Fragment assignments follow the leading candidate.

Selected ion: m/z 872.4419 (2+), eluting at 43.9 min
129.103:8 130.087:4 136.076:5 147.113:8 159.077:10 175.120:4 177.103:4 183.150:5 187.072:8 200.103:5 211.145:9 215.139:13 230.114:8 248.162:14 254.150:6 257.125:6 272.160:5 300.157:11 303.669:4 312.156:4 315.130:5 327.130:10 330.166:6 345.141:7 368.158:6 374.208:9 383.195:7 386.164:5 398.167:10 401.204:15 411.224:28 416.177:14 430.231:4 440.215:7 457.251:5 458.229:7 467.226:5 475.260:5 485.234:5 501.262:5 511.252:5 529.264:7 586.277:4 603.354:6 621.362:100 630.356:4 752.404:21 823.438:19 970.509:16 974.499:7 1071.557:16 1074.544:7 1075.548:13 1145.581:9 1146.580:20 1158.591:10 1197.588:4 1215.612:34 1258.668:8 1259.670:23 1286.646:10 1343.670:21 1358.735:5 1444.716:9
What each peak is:
129.103	y1-H2O
130.087	y1-NH3
136.076	Imm-Y
147.113	y1
159.077	a2
183.150	int. PI-CO
187.072	b2
211.145	int. PI
215.139	int. IT
230.114	int. TGA
248.162	y2
272.160	a3
300.157	b3
312.156	int. DIT-H2O
330.166	int. DIT
374.208	int. PIY
383.195	b4-H2O
401.204	b4
411.224	y3
430.231	a5
440.215	b5-H2O
458.229	b5
475.260	int. PIYT
511.252	b6-H2O
529.264	b6
603.354	y5-H2O
621.362	y5
752.404	y6
823.438	y7
970.509	y8
1071.557	y9
1158.591	y10
1215.612	y11
1286.646	y12
1343.670	y13
1444.716	y14
Call: ADITGAGSTFAMPIYTK
Estimated confidence: 99%
Alternatives: none
Explained intensity: 70%
Specificity: one end was not made by the enzyme
Order not shown by the fragments: A1-D2, P13-I14

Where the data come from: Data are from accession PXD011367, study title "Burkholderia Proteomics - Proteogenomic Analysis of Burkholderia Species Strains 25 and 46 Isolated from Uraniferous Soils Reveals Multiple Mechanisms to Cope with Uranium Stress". Origin (species): Burkholderia sp. H5.7(2011). Enzyme used for proteolysis: trypsin. Instrument for these spectra: Q Exactive.